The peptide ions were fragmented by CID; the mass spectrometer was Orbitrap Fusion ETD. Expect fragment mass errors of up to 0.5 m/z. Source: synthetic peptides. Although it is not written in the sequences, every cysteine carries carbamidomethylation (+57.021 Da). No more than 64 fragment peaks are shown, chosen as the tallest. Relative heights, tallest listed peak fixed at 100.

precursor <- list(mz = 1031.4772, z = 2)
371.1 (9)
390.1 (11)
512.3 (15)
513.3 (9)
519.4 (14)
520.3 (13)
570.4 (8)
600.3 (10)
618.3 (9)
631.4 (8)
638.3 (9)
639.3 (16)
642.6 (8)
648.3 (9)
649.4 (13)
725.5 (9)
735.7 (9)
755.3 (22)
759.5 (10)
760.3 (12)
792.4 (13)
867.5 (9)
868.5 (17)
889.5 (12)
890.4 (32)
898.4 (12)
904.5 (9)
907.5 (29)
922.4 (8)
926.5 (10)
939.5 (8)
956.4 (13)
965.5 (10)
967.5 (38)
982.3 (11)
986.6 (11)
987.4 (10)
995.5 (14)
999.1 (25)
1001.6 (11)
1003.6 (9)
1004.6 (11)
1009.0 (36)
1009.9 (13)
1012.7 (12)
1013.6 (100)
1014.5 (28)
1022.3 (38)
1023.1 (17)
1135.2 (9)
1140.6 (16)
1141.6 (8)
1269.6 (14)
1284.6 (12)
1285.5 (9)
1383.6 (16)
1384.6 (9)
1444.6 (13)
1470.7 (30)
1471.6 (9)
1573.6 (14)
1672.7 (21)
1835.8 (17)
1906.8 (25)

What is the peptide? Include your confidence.
TFTELSNENSALHEVYAH, 0.99

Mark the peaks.
1022.3: prec-H2O++ | 1470.7: y13 | 907.5: y16++ | 1906.8: b17 | 755.3: y6 | 1672.7: b15 | 1835.8: b16 | 868.5: y7 | 1383.6: y12 | 1140.6: y10 | 1573.6: b14 | 1269.6: y11 | 792.4: y14++ | 1444.6: b13 | 390.1: y3 | 600.3: y5-H2O | 1471.6: y13 iso1 | 735.7: y13++ | 618.3: y5 | 904.5: b8-H2O | 1384.6: y12 iso1 | 939.5: y8 | 1141.6: y10 iso1 | 922.4: b8

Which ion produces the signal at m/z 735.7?
The peak at m/z 735.7 belongs to y13++, i.e. the last 13 residues (SNENSALHEVYAH), charge 2+.